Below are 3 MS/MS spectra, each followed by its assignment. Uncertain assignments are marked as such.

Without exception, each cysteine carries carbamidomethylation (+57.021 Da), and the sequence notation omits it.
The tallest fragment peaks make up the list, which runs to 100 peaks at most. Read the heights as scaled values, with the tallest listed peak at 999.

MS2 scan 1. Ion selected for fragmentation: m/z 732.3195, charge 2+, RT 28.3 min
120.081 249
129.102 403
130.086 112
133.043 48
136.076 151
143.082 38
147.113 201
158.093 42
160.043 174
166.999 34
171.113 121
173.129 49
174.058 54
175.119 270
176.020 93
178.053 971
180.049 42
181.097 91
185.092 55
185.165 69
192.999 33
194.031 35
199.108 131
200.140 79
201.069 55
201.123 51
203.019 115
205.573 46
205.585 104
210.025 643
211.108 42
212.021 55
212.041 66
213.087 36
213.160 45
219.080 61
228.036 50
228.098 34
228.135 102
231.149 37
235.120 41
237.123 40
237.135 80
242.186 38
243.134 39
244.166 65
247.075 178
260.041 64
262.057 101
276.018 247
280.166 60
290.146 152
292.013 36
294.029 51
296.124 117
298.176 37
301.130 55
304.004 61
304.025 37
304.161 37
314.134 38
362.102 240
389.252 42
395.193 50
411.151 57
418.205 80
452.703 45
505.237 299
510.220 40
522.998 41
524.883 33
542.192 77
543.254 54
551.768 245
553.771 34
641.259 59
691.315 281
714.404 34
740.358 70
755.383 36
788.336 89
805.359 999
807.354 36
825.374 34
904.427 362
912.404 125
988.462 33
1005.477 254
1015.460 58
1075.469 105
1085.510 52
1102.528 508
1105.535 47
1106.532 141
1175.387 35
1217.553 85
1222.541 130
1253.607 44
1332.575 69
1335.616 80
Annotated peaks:
175.119: y1 +R
304.161: y2 +E
418.205: y3 +N
505.237: y4 +S
691.315: y5 +W
805.359: y6 +N
904.427: y7 +V
1005.477: y8 +T
1102.528: y9 +P
551.768: y9++
1217.553: y10 +D
1332.575: y11 +D
247.075: b2 +MD
362.102: b3 +D
158.093: y1-NH3
788.336: y6-NH3
1085.510: y9-NH3
543.254: y9-NH3++
542.192: b5-H2O
641.259: b6-H2O
219.080: a2
280.166: int(PTV-H2O)
296.124: int(DPT-H2O)
298.176: int(PTV)
314.134: int(DPT)
Putative peptide: MDDPTVNWSNER
Assignment confidence: 99%

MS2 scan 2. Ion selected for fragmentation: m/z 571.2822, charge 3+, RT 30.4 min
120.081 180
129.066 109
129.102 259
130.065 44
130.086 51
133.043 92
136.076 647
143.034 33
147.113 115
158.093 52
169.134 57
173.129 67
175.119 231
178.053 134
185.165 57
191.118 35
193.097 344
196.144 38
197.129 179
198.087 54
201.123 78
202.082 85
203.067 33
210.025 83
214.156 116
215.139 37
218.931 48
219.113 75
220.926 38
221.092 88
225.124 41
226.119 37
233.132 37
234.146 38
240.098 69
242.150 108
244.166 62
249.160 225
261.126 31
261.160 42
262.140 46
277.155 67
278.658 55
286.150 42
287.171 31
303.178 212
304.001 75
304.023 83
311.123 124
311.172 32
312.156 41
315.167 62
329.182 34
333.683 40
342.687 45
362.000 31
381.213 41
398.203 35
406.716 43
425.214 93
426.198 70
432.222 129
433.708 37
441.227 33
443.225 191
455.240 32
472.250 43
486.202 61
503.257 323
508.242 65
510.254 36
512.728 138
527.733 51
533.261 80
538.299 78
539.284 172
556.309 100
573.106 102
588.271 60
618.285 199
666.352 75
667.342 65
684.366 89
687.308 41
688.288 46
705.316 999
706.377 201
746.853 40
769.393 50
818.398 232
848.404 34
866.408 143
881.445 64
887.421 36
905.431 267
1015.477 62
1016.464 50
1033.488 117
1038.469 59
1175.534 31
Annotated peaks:
175.119: y1 +R
303.178: y2 +Q
158.093: y1-NH3
286.150: y2-NH3
240.098: b2-NH3
Putative peptide: QQQQQQQQQQQQR
Assignment confidence: 50%
Could also be: anything else (prob. 50%)

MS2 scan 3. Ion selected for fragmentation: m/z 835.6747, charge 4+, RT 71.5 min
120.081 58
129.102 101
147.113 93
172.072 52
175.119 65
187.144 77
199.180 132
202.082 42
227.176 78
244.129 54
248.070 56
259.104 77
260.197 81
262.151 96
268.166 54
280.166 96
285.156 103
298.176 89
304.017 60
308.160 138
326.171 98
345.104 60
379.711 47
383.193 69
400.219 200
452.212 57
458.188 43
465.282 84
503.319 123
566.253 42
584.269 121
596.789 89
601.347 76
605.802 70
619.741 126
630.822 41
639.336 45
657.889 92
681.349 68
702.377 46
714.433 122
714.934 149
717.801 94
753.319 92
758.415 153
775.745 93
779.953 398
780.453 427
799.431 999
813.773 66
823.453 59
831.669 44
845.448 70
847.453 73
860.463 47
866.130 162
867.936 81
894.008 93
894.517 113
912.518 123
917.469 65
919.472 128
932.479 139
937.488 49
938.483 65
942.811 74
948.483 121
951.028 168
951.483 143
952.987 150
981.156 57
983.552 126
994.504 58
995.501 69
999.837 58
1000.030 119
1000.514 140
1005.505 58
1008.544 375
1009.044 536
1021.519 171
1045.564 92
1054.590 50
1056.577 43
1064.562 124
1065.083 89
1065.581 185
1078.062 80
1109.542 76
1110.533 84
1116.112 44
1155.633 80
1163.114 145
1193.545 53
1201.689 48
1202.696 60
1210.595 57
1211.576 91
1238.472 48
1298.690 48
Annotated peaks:
147.113: y1 +K
260.197: y2 +L
503.319: y5 +GSV
951.483: y9
1064.562: y10 +L
867.936: y16++
917.469: y17++ +V
1021.519: y19++ +HA
681.349: y19+++
1078.062: y20++ +I
1163.114: y22++ +GL
775.745: y22+++
1298.690: y25++ +GTI
866.130: y25+++
919.472: y26+++ +C
948.483: y27+++ +S
1005.505: y29+++ +GN
326.171: b3 +(pyro)-QTI
383.193: b4 +G
584.269: b6 +NS
129.102: y1-H2O
308.160: b3-H2O
566.253: b6-H2O
298.176: a3
244.129: int(GSV)
259.104: int(GNS)
285.156: int(IGN)
120.081: imm F
Putative peptide: (pyro)-QTIGNSCGTIGLIHAVANNQDKLGFEDGSVLK
Assignment confidence: 99%

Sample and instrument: This sample is of Homo sapiens origin. Enzymatic digestion was performed using trypsin. Instrument: Q Exactive HF, HCD.